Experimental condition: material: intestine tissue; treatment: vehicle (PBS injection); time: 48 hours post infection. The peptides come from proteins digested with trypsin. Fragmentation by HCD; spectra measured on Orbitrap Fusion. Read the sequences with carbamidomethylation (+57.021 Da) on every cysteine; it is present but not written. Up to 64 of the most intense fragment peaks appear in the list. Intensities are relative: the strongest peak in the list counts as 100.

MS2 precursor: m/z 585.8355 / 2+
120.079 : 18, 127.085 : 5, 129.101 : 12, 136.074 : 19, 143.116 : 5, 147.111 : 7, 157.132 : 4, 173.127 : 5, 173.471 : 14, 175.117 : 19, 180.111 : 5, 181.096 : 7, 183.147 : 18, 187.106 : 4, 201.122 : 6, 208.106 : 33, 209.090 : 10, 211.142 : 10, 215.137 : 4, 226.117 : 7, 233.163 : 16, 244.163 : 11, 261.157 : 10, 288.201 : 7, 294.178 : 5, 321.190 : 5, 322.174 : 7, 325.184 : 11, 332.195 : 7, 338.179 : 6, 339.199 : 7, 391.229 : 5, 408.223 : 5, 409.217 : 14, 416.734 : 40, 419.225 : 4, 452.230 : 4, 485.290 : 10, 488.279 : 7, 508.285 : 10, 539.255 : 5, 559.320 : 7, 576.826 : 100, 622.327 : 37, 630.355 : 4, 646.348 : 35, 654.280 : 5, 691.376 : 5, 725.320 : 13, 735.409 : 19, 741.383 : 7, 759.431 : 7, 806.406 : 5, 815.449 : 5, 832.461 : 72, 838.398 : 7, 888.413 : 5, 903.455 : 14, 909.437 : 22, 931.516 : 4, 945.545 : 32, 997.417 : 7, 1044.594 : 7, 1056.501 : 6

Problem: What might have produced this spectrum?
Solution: QPLPLNVAYR (99%)

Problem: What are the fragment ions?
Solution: {"imm Y": 136.074, "y_1": 175.117, "internal-PL-CO": 183.147, "b_2-H2O": 208.106, "b_2-NH3": 209.090, "internal-PL": 211.142, "b_2": 226.117, "b_3-H2O": 321.190, "b_3-NH3": 322.174, "internal-PLN": 325.184, "y_2": 338.179, "b_3": 339.199, "y_7-NH3++": 408.223, "y_3": 409.217, "y_7++": 416.734, "b_4-NH3": 419.225, "y_4": 508.285, "prec-H2O++": 576.826, "y_5": 622.327, "b_6-NH3": 646.348, "y_6": 735.409, "y_7": 832.461, "y_8": 945.545}